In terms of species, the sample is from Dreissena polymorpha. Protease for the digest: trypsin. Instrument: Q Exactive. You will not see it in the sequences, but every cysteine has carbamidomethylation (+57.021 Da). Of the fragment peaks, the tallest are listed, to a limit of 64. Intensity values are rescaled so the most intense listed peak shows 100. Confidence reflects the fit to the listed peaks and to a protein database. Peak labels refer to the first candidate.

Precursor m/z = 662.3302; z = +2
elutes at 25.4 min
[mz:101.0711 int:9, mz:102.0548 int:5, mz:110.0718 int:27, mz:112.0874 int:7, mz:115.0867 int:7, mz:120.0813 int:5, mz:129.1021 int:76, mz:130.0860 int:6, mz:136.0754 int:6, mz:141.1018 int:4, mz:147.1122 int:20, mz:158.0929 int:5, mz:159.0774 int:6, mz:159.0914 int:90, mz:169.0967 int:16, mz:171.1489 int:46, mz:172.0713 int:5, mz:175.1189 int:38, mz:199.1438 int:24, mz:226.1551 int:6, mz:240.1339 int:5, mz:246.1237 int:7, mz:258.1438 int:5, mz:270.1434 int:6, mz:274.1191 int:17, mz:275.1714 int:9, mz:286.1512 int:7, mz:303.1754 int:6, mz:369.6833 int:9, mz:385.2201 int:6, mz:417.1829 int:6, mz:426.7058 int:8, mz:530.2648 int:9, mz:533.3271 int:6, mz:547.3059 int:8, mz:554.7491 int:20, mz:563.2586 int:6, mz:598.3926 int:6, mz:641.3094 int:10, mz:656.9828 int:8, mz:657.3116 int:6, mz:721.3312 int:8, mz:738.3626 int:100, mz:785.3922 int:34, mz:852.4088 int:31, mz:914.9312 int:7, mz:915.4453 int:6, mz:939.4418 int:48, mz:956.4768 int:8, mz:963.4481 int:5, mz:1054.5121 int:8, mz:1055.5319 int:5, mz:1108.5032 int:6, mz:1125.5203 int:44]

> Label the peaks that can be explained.
  175.1189 y1 +R
  303.1754 y3 +GA
  641.3094 y6 +SNH
  738.3626 y7 +P
  369.6833 y7++
  852.4088 y8 +N
  426.7058 y8++
  939.4418 y9 +S
  1125.5203 y10 +W
  563.2586 y10++
  199.1438 b2 +VV
  385.2201 b3 +W
  158.0929 y1-NH3
  286.1512 y3-NH3
  721.3312 y7-NH3
  1108.5032 y10-NH3
  554.7491 y10-NH3++
  171.1489 a2
  246.1237 WS-CO internal
  274.1191 WS internal
  110.0718 immonium H
  112.0874 immonium R-NH3
  159.0914 immonium W

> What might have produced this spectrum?
VVWSNPSNHGAR
Reliability: 99%